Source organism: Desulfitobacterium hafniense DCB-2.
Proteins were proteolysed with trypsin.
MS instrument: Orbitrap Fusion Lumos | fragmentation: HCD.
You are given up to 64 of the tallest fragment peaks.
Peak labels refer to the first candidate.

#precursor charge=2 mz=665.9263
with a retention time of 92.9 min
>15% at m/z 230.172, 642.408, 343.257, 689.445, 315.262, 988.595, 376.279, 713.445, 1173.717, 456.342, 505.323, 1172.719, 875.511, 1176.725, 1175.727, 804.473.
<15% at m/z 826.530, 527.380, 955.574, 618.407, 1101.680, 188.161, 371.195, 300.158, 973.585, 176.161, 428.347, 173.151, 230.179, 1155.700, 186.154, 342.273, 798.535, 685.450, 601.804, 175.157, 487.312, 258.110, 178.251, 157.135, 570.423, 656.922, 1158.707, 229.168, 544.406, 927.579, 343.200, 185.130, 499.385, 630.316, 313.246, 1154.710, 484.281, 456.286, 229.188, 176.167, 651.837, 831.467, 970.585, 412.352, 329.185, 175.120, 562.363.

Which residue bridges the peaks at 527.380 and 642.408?
The two peaks differ by 115.028; this matches aspartate (D), residue mass 115.027.

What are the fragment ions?
y1: 376.279
y2: 505.323
y3: 618.407
y4: 689.445
y5: 804.473
y6: 875.511
y7: 988.595
b1: 343.257
b2: 456.342
b3: 527.380
b4: 642.408
b5: 713.445
b6: 826.530
b7: 955.574
y2-H2O: 487.312
y7-H2O: 970.585
a1: 315.262
a2: 428.347
a3: 499.385
a5: 685.450
a6: 798.535
a7: 927.579
parent-H2O++: 656.922
int(LA-CO): 157.135
int(LA): 185.130
int(ADA): 258.110
int(LAD): 300.158
int(LADA): 371.195
whole tag: 230.172

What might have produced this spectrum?
[TMT6plex]-ILADAIEK[TMT6plex], confident

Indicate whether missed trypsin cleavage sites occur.
There are none.

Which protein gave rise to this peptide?
RNA polymerase, sigma 28 subunit, FliA/WhiG (Dhaf_4127, B8FTP4), residues 185 to 192.

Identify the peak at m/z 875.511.
Peak at m/z 875.511, assigned y6: the last 6 residues (ADAIEK), charge 1+.

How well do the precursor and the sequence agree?
Theory gives m/z 665.9210; the error is then +8.0 ppm.